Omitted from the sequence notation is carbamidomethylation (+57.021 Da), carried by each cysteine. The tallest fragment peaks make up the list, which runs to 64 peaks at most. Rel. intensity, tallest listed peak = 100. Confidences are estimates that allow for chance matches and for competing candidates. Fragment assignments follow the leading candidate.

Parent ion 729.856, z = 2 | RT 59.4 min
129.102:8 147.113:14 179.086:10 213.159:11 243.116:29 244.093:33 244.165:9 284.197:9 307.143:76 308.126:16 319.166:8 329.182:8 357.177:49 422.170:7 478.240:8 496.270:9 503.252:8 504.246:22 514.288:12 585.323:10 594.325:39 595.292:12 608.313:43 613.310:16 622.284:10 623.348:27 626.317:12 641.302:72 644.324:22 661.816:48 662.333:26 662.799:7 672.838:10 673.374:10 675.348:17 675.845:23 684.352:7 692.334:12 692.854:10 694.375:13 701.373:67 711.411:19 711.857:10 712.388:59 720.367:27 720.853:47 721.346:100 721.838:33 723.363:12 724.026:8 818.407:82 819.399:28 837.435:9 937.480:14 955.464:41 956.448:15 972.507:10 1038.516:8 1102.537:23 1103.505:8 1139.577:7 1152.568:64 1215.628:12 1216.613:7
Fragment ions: [(147.113, "y(1)+"), (307.143, "y(2)+"), (422.170, "y(3)+"), (622.284, "y(5)+"), (721.346, "y(6)+"), (818.407, "y(7)+"), (955.464, "y(8)+"), (478.240, "y(8)++"), (1102.537, "y(9)+"), (1215.628, "y(10)+"), (608.313, "y(10)++"), (672.838, "y(11)++"), (244.093, "b(2)+"), (357.177, "b(3)+"), (504.246, "b(4)+"), (641.302, "b(5)+"), (837.435, "b(7)+"), (1152.568, "b(10)+"), (129.102, "y(1)-H2O+"), (329.182, "a(3)+"), (613.310, "a(5)+"), (720.853, "prec-H2O++")]
Candidate peptides:
* NELFHPVSLDCK | very strong
Mods: only the fixed ones
Molecular formula: C64H99N17O20S
Theoretical neutral mass: 1457.6973 Da
Observed mass: 1457.697 Da
Order not shown by the fragments: S8-L9

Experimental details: Recorded for this sample: run type: standard. The fragments were produced by HCD. The peptides are synthetic standards.